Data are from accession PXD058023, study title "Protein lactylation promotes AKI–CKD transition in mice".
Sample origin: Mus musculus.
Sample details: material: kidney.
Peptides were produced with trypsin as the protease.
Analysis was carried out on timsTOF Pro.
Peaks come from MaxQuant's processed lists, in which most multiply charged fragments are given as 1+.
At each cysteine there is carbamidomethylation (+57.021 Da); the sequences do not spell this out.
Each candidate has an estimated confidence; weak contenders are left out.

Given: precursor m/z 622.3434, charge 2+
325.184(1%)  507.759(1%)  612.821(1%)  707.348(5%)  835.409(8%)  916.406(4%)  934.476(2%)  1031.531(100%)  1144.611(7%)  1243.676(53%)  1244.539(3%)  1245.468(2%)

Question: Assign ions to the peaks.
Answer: 325.184 internal PVQ, 507.759 y8-NH3²⁺, 707.348 y5, 835.409 y6, 934.476 y7, 1031.531 y8, 1144.611 y9, 1243.676 parent

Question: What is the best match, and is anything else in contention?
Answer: VLPVQCTGK[hydroxyisobutyryl]R, very likely, 90%

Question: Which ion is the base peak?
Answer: The ion at m/z 1031.531 is y8, corresponding to the last 8 residues (PVQCTGKR), charge 1+.

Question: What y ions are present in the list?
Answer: y5, y6, y7, y8 and y9.